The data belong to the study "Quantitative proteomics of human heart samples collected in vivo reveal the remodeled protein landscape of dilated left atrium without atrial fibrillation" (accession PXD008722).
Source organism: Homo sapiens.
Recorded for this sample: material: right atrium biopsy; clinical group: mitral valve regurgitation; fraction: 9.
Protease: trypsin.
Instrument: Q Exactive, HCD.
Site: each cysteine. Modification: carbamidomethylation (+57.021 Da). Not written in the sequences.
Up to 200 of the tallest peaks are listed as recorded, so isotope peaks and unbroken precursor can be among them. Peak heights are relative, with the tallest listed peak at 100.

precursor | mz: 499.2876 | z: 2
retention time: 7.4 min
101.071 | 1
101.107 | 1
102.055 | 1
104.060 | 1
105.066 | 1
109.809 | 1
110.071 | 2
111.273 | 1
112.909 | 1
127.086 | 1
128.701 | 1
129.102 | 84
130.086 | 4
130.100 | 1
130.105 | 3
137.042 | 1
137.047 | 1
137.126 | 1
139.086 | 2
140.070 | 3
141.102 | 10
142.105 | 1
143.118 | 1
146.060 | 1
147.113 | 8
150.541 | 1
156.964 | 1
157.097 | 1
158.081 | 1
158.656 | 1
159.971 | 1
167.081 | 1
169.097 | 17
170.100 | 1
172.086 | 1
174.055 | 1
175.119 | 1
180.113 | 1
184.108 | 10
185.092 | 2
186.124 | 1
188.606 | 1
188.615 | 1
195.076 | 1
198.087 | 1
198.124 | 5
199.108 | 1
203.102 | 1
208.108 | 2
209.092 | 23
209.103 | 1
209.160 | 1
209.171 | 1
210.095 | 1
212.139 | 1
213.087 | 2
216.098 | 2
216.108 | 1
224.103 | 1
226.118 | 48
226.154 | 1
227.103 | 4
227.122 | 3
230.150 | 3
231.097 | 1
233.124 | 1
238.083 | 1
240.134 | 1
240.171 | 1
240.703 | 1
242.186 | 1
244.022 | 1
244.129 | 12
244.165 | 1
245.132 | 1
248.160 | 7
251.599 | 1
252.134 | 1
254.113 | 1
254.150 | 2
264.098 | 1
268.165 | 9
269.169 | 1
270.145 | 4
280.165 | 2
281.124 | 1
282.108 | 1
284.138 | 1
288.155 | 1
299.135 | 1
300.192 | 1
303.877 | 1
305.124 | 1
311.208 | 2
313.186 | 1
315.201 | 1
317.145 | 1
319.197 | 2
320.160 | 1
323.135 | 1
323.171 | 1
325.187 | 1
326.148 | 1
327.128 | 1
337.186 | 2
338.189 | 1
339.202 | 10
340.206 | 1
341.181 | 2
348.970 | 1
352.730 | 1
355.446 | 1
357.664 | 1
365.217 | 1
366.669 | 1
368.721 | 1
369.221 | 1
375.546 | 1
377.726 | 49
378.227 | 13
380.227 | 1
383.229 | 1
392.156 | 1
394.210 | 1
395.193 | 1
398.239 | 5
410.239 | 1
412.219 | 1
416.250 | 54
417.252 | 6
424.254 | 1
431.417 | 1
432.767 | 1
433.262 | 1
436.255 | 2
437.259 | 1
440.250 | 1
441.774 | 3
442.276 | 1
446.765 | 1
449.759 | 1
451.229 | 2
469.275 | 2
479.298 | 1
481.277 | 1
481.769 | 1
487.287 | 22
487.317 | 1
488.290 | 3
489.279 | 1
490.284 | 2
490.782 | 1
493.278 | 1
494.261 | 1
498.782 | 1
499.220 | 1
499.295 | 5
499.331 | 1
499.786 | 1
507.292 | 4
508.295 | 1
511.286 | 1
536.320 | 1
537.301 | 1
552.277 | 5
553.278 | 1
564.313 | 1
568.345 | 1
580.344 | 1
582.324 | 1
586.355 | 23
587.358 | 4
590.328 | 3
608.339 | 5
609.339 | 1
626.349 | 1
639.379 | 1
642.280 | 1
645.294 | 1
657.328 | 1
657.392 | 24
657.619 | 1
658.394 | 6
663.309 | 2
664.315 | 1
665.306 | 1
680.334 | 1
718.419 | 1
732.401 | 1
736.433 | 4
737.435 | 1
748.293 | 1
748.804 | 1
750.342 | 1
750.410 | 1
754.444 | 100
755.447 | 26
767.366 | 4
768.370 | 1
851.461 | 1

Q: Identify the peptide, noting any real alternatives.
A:
#1 DKPAVAPATK | firm

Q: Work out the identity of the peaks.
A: 101.107: imm. K, 129.102: y1-H2O, 130.086: y1-NH3, 130.105: y1-H2O 13C, 141.102: internal-PA-CO, 142.105: internal-PA-CO 13C, 147.113: y1, 169.097: internal-PA, 170.100: internal-PA 13C, 226.118: b2-H2O, 226.154: internal-KP, 227.103: b2-NH3, 227.122: b2-H2O 13C, 230.150: y2-H2O, 240.134: internal-APA, 244.129: b2, 245.132: b2 13C, 248.160: y2, 252.134: internal-PAT-H2O, 268.165: internal-PAV, 269.169: internal-PAV 13C, 270.145: internal-PAT, 313.186: a3, 319.197: y3, 323.171: b3-H2O, 339.202: internal-PAVA, 340.206: internal-PAVA 13C, 341.181: b3, 368.721: y8-H2O^2+, 369.221: y8-H2O^2+ 13C, 377.726: y8^2+, 378.227: y8^2+ 13C, 394.210: b4-H2O, 395.193: b4-NH3, 398.239: y4-H2O, 412.219: b4, 416.250: y4, 417.252: y4 13C, 432.767: y9-H2O^2+, 433.262: y9-NH3^2+, 436.255: internal-PAVAP, 437.259: internal-PAVAP 13C, 441.774: y9^2+, 442.276: y9^2+ 13C, 469.275: y5-H2O, 487.287: y5, 488.290: y5 13C, 490.284: precursor-H2O^2+, 490.782: precursor-H2O^2+ 13C, 493.278: b5-H2O, 494.261: b5-NH3, 507.292: internal-PAVAPA, 508.295: internal-PAVAPA 13C, 511.286: b5, 564.313: b6-H2O, 568.345: y6-H2O, 582.324: b6, 586.355: y6, 587.358: y6 13C, 639.379: y7-H2O, 657.392: y7, 658.394: y7 13C, 732.401: b8-H2O, 736.433: y8-H2O, 737.435: y8-H2O 13C, 750.410: b8, 754.444: y8, 755.447: y8 13C, 851.461: b9

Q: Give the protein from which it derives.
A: Titin (TTN, Q8WZ42), residues 9364 to 9373.